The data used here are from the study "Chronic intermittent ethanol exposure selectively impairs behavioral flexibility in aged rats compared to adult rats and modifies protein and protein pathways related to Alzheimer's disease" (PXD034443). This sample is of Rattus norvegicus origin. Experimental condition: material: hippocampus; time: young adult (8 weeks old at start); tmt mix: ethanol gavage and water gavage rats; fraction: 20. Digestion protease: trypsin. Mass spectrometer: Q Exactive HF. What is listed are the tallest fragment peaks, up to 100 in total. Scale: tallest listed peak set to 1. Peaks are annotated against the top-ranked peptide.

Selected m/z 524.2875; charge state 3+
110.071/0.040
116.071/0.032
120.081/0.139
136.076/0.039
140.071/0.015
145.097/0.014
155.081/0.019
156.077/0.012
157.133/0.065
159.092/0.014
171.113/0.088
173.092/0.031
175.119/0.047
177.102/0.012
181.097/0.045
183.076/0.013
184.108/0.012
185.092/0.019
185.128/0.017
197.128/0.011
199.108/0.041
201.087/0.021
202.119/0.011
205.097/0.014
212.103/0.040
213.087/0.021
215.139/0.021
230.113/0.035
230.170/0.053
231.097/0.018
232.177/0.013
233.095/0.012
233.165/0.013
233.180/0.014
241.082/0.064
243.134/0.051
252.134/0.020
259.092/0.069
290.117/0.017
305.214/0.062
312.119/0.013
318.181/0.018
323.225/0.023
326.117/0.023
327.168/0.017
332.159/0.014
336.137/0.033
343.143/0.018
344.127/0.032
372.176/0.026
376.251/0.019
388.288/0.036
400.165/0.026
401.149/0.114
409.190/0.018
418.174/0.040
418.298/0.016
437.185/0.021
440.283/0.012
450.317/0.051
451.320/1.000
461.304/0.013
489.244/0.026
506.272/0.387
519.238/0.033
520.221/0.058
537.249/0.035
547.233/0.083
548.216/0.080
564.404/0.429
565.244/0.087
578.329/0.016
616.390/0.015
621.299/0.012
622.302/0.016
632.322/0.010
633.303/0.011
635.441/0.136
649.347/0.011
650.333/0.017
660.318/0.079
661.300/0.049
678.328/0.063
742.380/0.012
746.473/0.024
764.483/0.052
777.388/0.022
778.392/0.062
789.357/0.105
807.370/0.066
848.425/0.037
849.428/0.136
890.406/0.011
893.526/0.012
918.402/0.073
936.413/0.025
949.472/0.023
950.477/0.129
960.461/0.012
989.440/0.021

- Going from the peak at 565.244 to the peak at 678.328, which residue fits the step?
  A residue mass of 113.084, that of leucine or isoleucine (L/I), matches the observed gap of 113.084.

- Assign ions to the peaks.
  451.320 [y1] | 564.404 [y2] | 120.081 [imm. F] | 635.441 [y3] | 401.149 [b4-NH3] | 789.357 [b7-H2O] | 565.244 [b5] | 547.233 [b5-H2O] | 548.216 [b5-NH3] | 660.318 [b6-H2O] | 918.402 [b8-H2O] | 259.092 [int(EE)] | 807.370 [b7] | 157.133 [int(AL-CO)] | 241.082 [int(EE-H2O)] | 678.328 [b6] | 305.214 [tag ion] | 764.483 [y4] | 243.134 [int(LE)] | 661.300 [b6-NH3] | 418.174 [b4] | 212.103 [b2-H2O] | 537.249 [a5] | 230.113 [b2] | 336.137 [int(MGF)] | 344.127 [b3-NH3] | 173.092 [int(EA-CO)] | 372.176 [int(LEE)] | 400.165 [b4-H2O] | 936.413 [b8] | 746.473 [y4-H2O] | 213.087 [b2-NH3] | 989.440 [b9-H2O] | 437.185 [int(TMGF)] | 215.139 [int(LE-CO)] | 201.087 [int(EA)] | 231.097 [int(EE-CO)] | 343.143 [b3-H2O] | 318.181 [int(GFL)] | 650.333 [a6] | 290.117 [int(TMG)] | 185.128 [int(AL)] | 205.097 [int(GF)] | 183.076 [int(EA-H2O)] | 893.526 [y5] | 177.102 [int(GF-CO)] | 233.095 [int(TM)] | 202.119 [a2]

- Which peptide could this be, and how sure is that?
  QTMGFLEEALK[+304.2071] (confident, 99%)